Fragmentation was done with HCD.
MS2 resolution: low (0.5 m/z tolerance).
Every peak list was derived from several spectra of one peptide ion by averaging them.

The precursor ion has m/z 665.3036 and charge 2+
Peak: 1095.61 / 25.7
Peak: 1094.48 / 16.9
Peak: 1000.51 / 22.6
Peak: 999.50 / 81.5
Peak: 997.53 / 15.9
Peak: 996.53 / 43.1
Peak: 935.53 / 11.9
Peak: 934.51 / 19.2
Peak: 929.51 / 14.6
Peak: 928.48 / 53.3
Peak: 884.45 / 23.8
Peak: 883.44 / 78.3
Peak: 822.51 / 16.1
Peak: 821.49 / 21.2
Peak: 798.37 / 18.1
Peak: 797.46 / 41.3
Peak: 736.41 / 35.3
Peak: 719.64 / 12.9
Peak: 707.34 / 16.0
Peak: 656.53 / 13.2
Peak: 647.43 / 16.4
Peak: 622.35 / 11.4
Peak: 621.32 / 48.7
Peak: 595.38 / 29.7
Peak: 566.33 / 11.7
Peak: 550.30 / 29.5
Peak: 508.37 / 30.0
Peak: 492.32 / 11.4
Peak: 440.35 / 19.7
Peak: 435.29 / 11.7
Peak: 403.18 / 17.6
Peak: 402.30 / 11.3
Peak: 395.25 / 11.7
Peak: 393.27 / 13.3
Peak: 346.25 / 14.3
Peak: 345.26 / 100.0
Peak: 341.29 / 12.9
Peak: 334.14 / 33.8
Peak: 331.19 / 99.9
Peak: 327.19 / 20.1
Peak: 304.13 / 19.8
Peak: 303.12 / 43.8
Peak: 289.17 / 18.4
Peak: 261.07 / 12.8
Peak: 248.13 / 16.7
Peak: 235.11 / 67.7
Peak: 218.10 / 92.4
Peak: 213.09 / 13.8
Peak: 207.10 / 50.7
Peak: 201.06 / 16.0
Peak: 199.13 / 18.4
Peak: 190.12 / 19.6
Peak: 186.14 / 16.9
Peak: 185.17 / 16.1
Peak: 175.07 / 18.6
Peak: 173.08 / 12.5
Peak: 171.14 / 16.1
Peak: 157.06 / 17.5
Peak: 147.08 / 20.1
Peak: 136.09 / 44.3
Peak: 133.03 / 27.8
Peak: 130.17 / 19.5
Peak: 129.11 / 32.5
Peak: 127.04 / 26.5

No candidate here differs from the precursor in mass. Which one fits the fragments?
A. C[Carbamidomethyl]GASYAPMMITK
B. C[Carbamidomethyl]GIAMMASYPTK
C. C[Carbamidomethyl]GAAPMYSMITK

B (C[Carbamidomethyl]GIAMMASYPTK).

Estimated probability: 99%
Peak identities:
147.08 → y(1)
248.13 → y(2)
345.26 → y(3)
508.37 → y(4)
595.38 → y(5)
334.14 → y(6)²⁺
797.46 → y(7)
928.48 → y(8)
999.50 → y(9)
218.10 → b(2)
331.19 → b(3)
402.30 → b(4)
129.11 → y(1)-H2O
1095.61 → y(10)-NH3
133.03 → a(1)
190.12 → a(2)
303.12 → a(3)
707.34 → a(7)
656.53 → parent-H2O²⁺
136.09 → immonium Y
798.37 → y(7) 13C
929.51 → y(8) 13C
1000.51 → y(9) 13C